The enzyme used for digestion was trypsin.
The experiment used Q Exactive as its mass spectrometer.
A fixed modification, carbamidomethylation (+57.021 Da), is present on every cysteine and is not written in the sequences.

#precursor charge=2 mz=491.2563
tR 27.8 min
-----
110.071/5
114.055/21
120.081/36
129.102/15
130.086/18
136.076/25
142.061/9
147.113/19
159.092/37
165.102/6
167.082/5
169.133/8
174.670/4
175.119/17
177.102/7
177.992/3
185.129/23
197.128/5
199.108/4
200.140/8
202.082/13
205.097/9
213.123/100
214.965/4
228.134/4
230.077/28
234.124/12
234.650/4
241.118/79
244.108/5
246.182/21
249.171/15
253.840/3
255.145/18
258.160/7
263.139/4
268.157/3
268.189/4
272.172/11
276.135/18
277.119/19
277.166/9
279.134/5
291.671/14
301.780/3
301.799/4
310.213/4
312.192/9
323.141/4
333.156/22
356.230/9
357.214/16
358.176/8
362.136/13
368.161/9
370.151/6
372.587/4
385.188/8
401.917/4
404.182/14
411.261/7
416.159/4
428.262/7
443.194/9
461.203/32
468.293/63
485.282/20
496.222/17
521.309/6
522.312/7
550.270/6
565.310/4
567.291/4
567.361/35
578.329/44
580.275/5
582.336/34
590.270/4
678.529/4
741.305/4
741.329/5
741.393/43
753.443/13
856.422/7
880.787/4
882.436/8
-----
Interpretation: (+26)-VDYGFQVK [90%]
Modified residues: an acetaldehyde adduct on the N-terminus; Intensity explained: 45%; Bond coverage: 6 of 7; Measured neutral mass: 980.498 Da; Stretches of unproven order: F5-Q6
Assigned peaks: imm F (120.081), y1-H2O (129.102), y1-NH3 (130.086), imm Y (136.076), y1 (147.113), a2 (213.123), b2 (241.118), y2 (246.182), GFQ internal (333.156), y3-H2O (356.230), y3-NH3 (357.214), YGF internal (368.161), b3 (404.182), b4-H2O (443.194), b4 (461.203), YGFQ internal (496.222), y4 (521.309), y5 (578.329), y6 (741.393), y7 (856.422)